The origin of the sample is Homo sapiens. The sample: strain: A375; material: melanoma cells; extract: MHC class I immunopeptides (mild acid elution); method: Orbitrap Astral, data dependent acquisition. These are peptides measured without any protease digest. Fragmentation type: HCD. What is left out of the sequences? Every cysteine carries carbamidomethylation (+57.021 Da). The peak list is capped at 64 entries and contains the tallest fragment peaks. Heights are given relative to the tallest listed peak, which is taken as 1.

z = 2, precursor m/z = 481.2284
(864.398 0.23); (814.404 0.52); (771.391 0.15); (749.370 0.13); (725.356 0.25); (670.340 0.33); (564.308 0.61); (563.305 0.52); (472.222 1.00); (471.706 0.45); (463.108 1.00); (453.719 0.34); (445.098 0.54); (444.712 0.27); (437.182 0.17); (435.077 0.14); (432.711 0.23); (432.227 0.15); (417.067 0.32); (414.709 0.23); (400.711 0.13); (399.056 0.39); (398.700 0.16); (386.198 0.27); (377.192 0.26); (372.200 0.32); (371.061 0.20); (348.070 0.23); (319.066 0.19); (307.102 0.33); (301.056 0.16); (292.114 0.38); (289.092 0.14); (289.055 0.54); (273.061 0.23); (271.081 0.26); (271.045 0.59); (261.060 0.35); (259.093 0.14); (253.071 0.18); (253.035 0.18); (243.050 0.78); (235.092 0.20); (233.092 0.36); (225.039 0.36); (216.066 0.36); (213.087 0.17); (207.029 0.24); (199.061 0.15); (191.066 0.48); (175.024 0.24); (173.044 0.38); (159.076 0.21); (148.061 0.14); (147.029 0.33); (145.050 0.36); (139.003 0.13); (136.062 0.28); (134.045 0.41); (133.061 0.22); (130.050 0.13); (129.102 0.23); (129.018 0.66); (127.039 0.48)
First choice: PDKTEVTGD (98%)
Mods: none
Formula: C39H64N10O18
Matched intensity: 20%
Source protein: cAMP-regulated phosphoprotein 19 (ARPP19, P56211)
Position in protein: 82-90
Neutral mass: 960.442 Da
Order not shown by the fragments: K3-V6
Peak annotations:
y1 +D 134.045
y2 +G 191.066
y3 +T 292.114
y7 749.370
y8 +D 864.398
b2 +PD 213.087
b6 670.340
b7 +T 771.391
b7^2 386.198
b8^2 +G 414.709
b7-H2O^2 377.192
p-H2O^2 472.222